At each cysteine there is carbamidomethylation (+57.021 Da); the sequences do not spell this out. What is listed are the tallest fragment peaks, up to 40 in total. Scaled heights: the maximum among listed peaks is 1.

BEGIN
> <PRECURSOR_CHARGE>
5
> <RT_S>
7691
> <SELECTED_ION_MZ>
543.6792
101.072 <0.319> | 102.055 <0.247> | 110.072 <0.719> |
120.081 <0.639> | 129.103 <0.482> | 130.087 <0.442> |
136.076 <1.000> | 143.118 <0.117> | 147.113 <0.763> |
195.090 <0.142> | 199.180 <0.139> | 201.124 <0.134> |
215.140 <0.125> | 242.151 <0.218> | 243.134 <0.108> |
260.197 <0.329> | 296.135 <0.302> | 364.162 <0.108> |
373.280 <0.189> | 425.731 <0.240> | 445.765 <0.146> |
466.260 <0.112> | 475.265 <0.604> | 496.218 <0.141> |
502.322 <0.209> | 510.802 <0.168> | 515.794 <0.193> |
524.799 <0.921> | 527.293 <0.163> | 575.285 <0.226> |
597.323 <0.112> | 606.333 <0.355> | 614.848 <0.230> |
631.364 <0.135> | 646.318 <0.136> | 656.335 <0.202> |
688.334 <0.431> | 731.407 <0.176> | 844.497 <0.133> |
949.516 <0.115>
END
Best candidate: TGHAEVVRVVYQPEHM(+15.99)SFEELLK, 99%
PTMs: oxidation on M16
Formula: C121H188N32O37S
Precursor error: +2.3 ppm
Matched intensity: 86%
Cleavages seen: 14 of 22
Source protein: Mitochondrial peptide methionine sulfoxide reductase (MSRA, Q9UJ68)
Fragment ions: y1 at 147.113; y2 at 260.197; y3 at 373.280; y4 at 502.322; y5 at 631.364; y9²⁺ at 575.285; y11²⁺ at 688.334; b3 at 296.135; b5 at 496.218; b8²⁺ at 425.731; b9 at 949.516; b9²⁺ at 475.265; b10²⁺ at 524.799; b11²⁺ at 606.333; b17³⁺ at 646.318; y1-H2O at 129.103; y1-NH3 at 130.087; y11-CH4SO²⁺ at 656.335; b9-H2O²⁺ at 466.260; b10-H2O²⁺ at 515.794; b11-H2O²⁺ at 597.323; internal-GH at 195.090; internal-EL-CO at 215.140; internal-EL at 243.134; internal-PEH at 364.162; imm. Q at 101.072; imm. E at 102.055; imm. H at 110.072; imm. F at 120.081; imm. Y at 136.076

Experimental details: The sample was sourced from Homo sapiens. Sample details: method: Q Exactive, LC-MS/MS. The protease used was trypsin. For these spectra the fragmentation method was HCD.